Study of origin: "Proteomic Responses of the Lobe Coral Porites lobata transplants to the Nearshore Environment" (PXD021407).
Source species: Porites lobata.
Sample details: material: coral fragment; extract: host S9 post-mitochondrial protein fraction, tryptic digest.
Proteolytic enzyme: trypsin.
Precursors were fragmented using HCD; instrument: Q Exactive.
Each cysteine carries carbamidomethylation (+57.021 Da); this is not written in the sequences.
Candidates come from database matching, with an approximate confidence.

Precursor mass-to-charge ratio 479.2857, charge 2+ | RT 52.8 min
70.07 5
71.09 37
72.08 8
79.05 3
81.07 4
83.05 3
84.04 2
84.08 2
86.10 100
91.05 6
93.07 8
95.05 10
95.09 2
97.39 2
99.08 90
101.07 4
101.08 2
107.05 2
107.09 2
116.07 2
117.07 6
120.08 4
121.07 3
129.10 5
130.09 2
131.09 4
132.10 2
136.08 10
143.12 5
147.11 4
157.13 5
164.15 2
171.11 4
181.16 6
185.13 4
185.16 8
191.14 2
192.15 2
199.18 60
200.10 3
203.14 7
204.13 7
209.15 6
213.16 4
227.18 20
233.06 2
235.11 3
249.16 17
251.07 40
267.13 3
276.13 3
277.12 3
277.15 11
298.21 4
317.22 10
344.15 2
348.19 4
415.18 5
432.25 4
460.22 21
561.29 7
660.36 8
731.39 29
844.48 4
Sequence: LLAVEDLGK
Posterior probability: 0.99
Modifications: none
Chemical formula: C43H76N10O14
Calculated monoisotopic mass: 956.5542 Da
Bonds covered: 8 of 8
Protein: Spectrin alpha chain (PLOB_00023024, A0ABN8NM60)
Position in protein: 703-711
Protein's organism: Porites lobata
Order not shown by the fragments: none
Ion assignments:
72.08,immonium V
84.04,immonium E-H2O
84.08,immonium K-NH3
86.10,immonium L/I
129.10,y1-H2O
130.09,y1-NH3
143.12,int AV-CO
147.11,y1
157.13,int LA-CO
171.11,int AV
185.13,int LA
199.18,a2
204.13,y2
227.18,b2
298.21,b3
317.22,y3
344.15,int VED
415.18,int AVED
432.25,y4
561.29,y5
660.36,y6
731.39,y7
844.48,y8